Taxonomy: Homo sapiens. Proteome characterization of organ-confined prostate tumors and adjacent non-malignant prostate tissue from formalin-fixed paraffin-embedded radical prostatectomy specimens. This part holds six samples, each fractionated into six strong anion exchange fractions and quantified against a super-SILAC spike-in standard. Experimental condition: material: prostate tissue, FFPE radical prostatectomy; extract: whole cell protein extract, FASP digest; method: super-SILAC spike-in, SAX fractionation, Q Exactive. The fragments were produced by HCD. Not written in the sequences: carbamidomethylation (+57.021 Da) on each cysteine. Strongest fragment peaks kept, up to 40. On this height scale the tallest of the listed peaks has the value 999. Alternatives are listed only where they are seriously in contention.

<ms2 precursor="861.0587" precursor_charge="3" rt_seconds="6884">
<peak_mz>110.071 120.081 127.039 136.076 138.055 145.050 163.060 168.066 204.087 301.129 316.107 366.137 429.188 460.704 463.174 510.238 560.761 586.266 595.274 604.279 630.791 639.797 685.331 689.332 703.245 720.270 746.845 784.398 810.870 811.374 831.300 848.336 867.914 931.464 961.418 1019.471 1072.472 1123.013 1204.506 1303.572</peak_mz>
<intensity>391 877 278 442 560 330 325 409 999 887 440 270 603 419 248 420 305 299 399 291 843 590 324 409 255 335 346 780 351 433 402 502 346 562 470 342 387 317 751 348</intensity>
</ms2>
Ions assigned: 316.107 y2 +HC | 463.174 y3 +F | 848.336 y6 +QQE | 961.418 y7 +L | 1204.506 y9 +DQ | 1303.572 y10 +V | 301.129 b2 +YH | 429.188 b3 +Q | 460.704 b8++ | 1019.471 b9 +V | 510.238 b9++ | 560.761 b10++ +T | 604.279 b11++ +S | 639.797 b12++ +A | 689.332 b13++ +V | 746.845 b14++ +D | 810.870 b15++ +Q | 703.245 y5-NH3 | 595.274 b11-H2O++ | 630.791 b12-H2O++ | 110.071 imm. H | 120.081 imm. F | 136.076 imm. Y | 811.374 b15++ isotope
Ranking:
1. YHQPGHEAVTSAVDQLQQEFHC (prob. 99%)
Modifications: only the fixed ones; Formula: C111H161N33O37S; Explained intensity: 62%; From protein: CD151 antigen (CD151, P48509); Position in protein: 134-155; Taxon: Homo sapiens; Precursor neutral mass: 2580.154 Da; Stretches of unproven order: Y1-H2, P4-A8, Q17-E19, H21-C22